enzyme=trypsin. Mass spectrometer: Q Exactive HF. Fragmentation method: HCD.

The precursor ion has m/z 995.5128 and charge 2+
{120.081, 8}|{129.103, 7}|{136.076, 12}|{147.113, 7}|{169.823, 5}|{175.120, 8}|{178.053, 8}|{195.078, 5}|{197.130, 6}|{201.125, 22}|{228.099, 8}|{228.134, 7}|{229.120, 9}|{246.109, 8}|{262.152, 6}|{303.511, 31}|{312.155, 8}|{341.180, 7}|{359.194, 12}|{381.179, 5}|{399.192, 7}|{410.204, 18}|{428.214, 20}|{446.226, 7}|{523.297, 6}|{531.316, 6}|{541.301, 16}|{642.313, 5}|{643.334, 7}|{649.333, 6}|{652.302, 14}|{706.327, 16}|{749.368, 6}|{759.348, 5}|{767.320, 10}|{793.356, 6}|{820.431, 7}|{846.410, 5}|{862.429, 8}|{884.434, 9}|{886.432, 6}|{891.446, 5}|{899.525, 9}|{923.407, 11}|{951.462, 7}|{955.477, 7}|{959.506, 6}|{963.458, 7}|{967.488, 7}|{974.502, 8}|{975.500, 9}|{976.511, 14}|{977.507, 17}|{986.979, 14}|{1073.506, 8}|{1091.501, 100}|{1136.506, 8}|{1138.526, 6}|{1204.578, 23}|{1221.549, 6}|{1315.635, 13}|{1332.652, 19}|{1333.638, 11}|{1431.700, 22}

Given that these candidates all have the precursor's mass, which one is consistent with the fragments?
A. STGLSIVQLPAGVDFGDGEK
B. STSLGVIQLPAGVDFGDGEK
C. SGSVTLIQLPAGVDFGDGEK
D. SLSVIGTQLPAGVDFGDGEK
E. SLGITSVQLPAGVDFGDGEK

Option: A; peptide: STGLSIVQLPAGVDFGDGEK.

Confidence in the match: confident, 99%
Peaks accounted for: 120.08 = imm. F, 129.10 = y(1)-H2O, 147.11 = y(1), 201.13 = int(LS), 228.10 = b(3)-H2O, 228.13 = int(VQ), 246.11 = b(3), 341.18 = b(4)-H2O, 359.19 = b(4), 428.21 = b(5)-H2O, 446.23 = b(5), 541.30 = b(6)-H2O, 652.30 = y(6), 767.32 = y(7), 899.53 = b(9), 923.41 = y(9), 986.98 = prec-NH3++, 1073.51 = y(11)-H2O, 1091.50 = y(11), 1204.58 = y(12), 1315.64 = y(13)-NH3, 1332.65 = y(13), 1431.70 = y(14)